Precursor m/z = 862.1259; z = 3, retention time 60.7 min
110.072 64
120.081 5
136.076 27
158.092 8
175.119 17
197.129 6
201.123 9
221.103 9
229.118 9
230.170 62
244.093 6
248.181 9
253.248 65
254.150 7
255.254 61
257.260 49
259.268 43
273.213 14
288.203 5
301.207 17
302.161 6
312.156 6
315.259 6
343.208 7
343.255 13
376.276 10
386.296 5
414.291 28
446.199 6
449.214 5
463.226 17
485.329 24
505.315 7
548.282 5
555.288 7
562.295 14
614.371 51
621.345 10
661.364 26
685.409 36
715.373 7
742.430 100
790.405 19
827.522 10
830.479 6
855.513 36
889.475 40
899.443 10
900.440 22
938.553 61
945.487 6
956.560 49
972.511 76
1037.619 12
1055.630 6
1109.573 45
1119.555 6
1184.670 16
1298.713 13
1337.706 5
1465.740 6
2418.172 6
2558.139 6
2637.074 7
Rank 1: [TMT6plex]-ALAEAGLTVENIHM[Oxidation]VEVVGSGSR, probability 0.99
Molecular formula: C107[13C]4H187N30[15N]O37S
Calculated monoisotopic mass: 2583.3529 Da
Error: +1.1 ppm
Matched intensity: 67%
Bonds covered: 17 of 22
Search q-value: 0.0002
Organism: Pisum sativum
Neutral mass: 2583.356 Da
Residues the ladder does not order: I12-M14, G19-S22
Labelled peaks: imm. H 110.072 | y1-NH3 158.092 | y1 175.119 | internal TV 201.123 | internal VE 229.118 | intact tag 230.170 | internal EN 244.093 | a1 273.213 | b1 301.207 | a2 386.296 | b2 414.291 | y5-NH3 446.199 | y5 463.226 | b3 485.329 | y6 562.295 | b4 614.371 | y7 661.364 | b5 685.409 | b6 742.430 | y8 790.405 | a7 827.522 | b7 855.513 | y9 889.475 | b8-H2O 938.553 | b8 956.560 | y10-CH4SO 972.511 | b9-H2O 1037.619 | b9 1055.630 | y11-CH4SO 1109.573 | b10 1184.670 | b11 1298.713 | y14-CH4SO 1465.740

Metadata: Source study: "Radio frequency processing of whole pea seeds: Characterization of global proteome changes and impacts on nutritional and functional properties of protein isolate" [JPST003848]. Sample origin: Lathyrus oleraceus subsp. oleraceus. Sample conditions: material: seed protein isolate. The digesting enzyme was trypsin. The instrument in this experiment was Q Exactive.